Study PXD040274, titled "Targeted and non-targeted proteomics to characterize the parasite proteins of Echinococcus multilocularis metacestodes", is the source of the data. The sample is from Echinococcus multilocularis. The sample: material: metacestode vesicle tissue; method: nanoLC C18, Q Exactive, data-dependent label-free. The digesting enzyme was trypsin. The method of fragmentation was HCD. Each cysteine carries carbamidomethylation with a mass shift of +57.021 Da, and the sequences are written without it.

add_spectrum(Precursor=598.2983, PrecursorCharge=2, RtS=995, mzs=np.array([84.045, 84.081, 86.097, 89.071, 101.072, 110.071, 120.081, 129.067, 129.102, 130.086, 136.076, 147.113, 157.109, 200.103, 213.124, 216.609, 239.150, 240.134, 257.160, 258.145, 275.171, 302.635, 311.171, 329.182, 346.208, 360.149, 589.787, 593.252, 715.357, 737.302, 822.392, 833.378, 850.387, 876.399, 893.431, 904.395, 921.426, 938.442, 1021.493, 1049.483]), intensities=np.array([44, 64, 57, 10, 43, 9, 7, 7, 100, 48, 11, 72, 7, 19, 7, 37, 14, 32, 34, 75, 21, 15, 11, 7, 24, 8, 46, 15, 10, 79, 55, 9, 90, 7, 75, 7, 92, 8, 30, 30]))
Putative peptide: RFCESGLAQK, confident, 99%
Calculated monoisotopic mass: 1194.5815 Da; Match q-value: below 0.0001; From protein: UTP--glucose-1-phosphate uridylyltransferase (EmuJ_000843500, A0A068Y7S5); Residues: 229-238; Observed mass: 1194.582 Da; Residues the ladder does not order: R1-E4, S5-G6
Explained peaks: y1 at 147.11; y2 at 275.17; y3 at 346.21; b4 at 593.25; b6 at 737.30; b7 at 850.39; b8 at 921.43; b9 at 1049.48; y1-H2O at 129.10; y1-NH3 at 130.09; y2-H2O at 257.16; y2-NH3 at 258.15; y3-NH3 at 329.18; y7-NH3 at 715.36; b6-H2O^2+ at 360.15; b8-NH3 at 904.40; a7 at 822.39; a8 at 893.43; a9 at 1021.49; parent-NH3^2+ at 589.79; internal-AQ at 200.10; E-H2O immonium at 84.05; K-NH3 immonium at 84.08; L/I immonium at 86.10; Q immonium at 101.07; F immonium at 120.08